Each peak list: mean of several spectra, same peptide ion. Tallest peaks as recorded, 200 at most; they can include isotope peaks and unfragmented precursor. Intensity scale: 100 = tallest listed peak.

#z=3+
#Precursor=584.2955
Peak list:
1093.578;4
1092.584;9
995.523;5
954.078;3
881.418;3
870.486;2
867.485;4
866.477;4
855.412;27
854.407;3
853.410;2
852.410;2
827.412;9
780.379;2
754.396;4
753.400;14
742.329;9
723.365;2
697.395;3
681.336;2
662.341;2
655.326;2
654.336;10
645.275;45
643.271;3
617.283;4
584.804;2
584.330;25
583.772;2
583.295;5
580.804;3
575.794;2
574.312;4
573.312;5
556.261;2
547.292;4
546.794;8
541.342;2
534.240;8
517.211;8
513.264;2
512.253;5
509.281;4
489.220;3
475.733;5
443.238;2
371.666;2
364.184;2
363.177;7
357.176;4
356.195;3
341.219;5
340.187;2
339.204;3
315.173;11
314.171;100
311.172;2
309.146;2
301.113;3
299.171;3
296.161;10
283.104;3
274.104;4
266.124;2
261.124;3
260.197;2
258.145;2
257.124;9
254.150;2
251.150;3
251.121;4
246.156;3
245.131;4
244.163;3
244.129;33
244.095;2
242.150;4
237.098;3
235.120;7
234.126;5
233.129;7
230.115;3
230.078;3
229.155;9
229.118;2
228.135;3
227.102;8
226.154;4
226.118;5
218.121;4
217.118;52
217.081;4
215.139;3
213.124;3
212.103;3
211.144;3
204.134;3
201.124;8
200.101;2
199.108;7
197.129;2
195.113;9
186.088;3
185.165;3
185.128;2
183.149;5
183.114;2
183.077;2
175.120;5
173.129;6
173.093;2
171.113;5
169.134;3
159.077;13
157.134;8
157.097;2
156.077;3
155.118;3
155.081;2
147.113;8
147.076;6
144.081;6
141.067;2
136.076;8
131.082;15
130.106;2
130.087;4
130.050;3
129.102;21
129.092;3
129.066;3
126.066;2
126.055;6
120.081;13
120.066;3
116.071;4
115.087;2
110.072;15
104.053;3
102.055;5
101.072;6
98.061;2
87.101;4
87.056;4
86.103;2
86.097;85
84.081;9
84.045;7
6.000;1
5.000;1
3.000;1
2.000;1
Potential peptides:
1. SAISADNPEIVAAHEAR | very strong, 99%
Elemental formula: C73H119N23O27
Monoisotopic mass: 1749.8646 Da
Cleavages seen: 9 of 16
From protein: UDP-N-acetylmuramate--L-alanine ligase (murC, P17952)
Organism: Escherichia coli
Order taken from the database: S1-A2, I3-N7, H14-E15
Explained peaks:
imm. E-H2O: 84.045
imm. L/I: 86.097
imm. N: 87.056
imm. L/I isotope: 87.101
imm. E: 102.055
imm. H: 110.072
a2+: 131.082
b2-H2O+: 141.067
b2+: 159.077
y1+: 175.120
internal-VAA: 242.150
a3+: 244.163
y2+: 246.156
b3-H2O+: 254.150
internal-SAD: 274.104
internal-ADN: 301.113
internal-PEI: 340.187
y4+: 512.253
y4+ isotope: 513.264
y10++: 546.794
y10++ isotope: 547.292
y6+: 654.336
y7+: 753.400
y7+ isotope: 754.396
b16-NH3++: 780.379
y8+: 866.477
y8+ isotope: 867.485
y9+: 995.523
y10+: 1092.584
y10+ isotope: 1093.578

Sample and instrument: Biological source: Escherichia coli. Fragmented by HCD.